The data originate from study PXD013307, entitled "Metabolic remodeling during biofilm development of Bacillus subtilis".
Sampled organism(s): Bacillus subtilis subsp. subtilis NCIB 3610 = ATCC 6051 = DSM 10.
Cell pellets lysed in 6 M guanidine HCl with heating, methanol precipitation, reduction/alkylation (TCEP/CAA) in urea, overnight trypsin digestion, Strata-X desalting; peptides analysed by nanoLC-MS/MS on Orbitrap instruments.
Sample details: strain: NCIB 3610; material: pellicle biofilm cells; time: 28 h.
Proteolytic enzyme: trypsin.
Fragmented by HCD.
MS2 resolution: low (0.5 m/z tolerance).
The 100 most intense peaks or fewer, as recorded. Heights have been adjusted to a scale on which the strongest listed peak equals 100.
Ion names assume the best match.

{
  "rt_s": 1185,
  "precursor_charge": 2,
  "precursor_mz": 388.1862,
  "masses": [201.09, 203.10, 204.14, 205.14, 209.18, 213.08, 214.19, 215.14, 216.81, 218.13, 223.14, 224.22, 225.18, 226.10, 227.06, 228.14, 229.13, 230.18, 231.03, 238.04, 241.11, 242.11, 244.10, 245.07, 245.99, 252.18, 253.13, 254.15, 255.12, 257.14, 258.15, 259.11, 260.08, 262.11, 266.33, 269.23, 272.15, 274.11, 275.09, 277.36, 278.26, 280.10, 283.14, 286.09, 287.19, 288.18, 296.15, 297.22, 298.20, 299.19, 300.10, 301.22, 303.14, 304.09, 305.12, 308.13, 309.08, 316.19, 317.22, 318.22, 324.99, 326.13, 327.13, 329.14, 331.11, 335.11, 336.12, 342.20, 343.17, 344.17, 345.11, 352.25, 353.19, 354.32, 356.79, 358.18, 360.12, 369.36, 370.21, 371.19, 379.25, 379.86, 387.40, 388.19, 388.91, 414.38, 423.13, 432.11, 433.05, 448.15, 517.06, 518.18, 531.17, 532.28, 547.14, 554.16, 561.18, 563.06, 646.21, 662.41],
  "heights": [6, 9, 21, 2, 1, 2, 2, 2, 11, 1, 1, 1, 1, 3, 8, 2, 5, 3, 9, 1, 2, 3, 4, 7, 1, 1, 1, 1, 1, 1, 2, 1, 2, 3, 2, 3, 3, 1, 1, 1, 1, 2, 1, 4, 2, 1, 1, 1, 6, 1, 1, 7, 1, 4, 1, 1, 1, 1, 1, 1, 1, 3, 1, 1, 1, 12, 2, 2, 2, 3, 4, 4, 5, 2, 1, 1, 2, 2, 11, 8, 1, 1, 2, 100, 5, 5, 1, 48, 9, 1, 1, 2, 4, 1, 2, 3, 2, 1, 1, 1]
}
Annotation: 204.14 = y2, 216.81 = y4(2+) or a2, 227.06 = b2-H2O, 245.07 = b2, 326.13 = b3-H2O, 335.11 = y3, 344.17 = b3, 423.13 = b4-H2O, 432.11 = y4, 433.05 = y4 13C, 531.17 = y5, 532.28 = y5 13C, 554.16 = b5-H2O
Best match: EDVPMGK (confidence 99%)
Mods: none
Chemical formula: C32H54N8O12S
Explained intensity: 31%
Cleavages seen: 4 of 6
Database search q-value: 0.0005
Protein match: Uncharacterized protein YurT (yurT, O32161)
Residues: 30-36
Taxon: Bacillus subtilis
Residues the ladder does not order: E1-D2, G6-K7